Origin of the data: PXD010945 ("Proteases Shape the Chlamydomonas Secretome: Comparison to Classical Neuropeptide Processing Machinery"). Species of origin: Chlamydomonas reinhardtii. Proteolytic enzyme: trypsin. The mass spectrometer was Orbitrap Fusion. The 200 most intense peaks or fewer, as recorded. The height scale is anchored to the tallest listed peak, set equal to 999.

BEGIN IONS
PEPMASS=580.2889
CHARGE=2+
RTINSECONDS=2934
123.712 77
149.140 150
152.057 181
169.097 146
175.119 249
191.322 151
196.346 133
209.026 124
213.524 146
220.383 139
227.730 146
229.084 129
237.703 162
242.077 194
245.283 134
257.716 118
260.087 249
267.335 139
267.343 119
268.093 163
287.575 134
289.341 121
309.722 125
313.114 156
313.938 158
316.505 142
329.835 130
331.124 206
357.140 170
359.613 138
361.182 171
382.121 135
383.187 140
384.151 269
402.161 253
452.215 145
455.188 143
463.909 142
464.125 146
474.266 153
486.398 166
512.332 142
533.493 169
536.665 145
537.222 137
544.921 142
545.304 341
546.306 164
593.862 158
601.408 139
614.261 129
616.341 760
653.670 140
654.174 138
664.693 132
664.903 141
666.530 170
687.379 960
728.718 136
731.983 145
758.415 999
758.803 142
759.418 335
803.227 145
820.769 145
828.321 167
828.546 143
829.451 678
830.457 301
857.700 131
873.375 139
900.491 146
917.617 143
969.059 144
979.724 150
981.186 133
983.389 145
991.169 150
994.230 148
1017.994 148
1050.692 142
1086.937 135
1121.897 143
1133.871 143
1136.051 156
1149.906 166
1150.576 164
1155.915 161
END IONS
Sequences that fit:
1. GSDAAAAAALADR: 0.99
PTMs: none | Formula: C46H78N16O19 | Precursor error: +0.3 ppm | Explained intensity: 40% | Bonds covered: 9 of 12 | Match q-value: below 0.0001 | Protein match: phosphoglucomutase (alpha-D-glucose-1,6-bisphosphate-dependent) (CHLRE_01g012600v5, A0A2K3E5M7) | Location: 626-638 | Protein's organism: Chlamydomonas reinhardtii | Precursor neutral mass: 1158.563 Da | Stretches of unproven order: G1-D3, A11-D12
Assigned peaks: [(175.119, "y1"), (242.077, "b3-H2O"), (260.087, "b3"), (313.114, "b4-H2O"), (331.124, "b4"), (361.182, "y3"), (384.151, "b5-H2O"), (402.161, "b5"), (455.188, "b6-H2O"), (474.266, "y4"), (545.304, "y5"), (546.306, "y5 iso1"), (616.341, "y6"), (687.379, "y7"), (758.415, "y8"), (759.418, "y8 iso1"), (829.451, "y9"), (830.457, "y9 iso1"), (900.491, "y10")]